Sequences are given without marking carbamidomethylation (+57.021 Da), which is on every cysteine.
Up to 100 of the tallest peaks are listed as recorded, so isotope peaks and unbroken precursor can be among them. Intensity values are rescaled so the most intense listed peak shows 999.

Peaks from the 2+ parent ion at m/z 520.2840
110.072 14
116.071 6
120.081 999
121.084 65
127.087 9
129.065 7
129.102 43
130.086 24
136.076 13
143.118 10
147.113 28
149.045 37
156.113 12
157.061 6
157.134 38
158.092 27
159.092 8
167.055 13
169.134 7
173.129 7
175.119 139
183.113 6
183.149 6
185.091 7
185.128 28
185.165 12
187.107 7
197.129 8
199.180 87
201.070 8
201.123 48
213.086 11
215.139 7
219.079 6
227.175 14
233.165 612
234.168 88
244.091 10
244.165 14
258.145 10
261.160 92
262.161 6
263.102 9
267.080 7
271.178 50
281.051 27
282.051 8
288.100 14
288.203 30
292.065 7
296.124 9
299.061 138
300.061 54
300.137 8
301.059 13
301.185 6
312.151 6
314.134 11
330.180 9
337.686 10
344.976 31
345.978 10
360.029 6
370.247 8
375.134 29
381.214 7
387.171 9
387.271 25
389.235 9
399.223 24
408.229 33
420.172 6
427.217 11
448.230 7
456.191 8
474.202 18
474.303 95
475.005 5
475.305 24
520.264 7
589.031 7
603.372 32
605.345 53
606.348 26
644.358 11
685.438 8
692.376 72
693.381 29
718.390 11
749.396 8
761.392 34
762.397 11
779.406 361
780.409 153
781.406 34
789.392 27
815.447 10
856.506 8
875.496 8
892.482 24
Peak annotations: 175.119 -> y1 | 288.203 -> y2 | 387.271 -> y3 | 474.303 -> y4 | 605.345 -> y5 | 692.376 -> y6 | 779.406 -> y7 | 261.160 -> b2 | 158.092 -> y1-NH3 | 271.178 -> y2-NH3 | 370.247 -> y3-NH3 | 337.686 -> y6-H2O++ | 761.392 -> y7-H2O | 330.180 -> b3-H2O | 233.165 -> a2 | 173.129 -> LS-CO internal | 183.113 -> LS-H2O internal | 187.107 -> SV internal | 201.070 -> SM-H2O internal | 201.123 -> LS internal | 219.079 -> SM internal | 120.081 -> imm(F) | 121.084 -> imm(F) M+1 | 234.168 -> a2 M+1 | 262.161 -> b2 M+1 | 475.305 -> y4 M+1 | 606.348 -> y5 M+1 | 693.381 -> y6 M+1 | 762.397 -> y7-H2O M+1 | 780.409 -> y7 M+1 | 781.406 -> y7 M+2
Possible identities:
* FLSSMSVLR 99%
Chemical formula: C46H78N12O13S
Mass error: +0.2 ppm
Explained intensity: 73%
Bond coverage: 7 of 8
From protein: Cyclin-A2 (CCNA2, P20248)
Protein positions: 242-250
Protein's organism: Homo sapiens
Stretches of unproven order: F1-L2

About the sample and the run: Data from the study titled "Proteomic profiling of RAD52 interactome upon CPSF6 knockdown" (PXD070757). The origin of the sample is Homo sapiens. The study maps proteins that co-purify with FLAG-tagged RAD52 in HEK293T cells and asks how the interactome changes when CPSF6 is depleted by shRNA. RAD52-FLAG pulldowns from CPSF6-knockdown and control-shRNA cells are compared, with an empty-vector FLAG pulldown as background control. Cells lysed in HEPES/Triton buffer, anti-FLAG M2 agarose immunoprecipitation, SDS elution, short SDS-PAGE run, in-gel trypsin digestion, nanoLC-MS/MS on Q Exactive. Conditions of this sample: strain: HEK293T; material: cells; genotype: control shRNA; treatment: RAD52-FLAG bait; extract: anti-FLAG immunoprecipitation. The proteins were cleaved with trypsin. How were the spectra acquired? On Q Exactive, using HCD.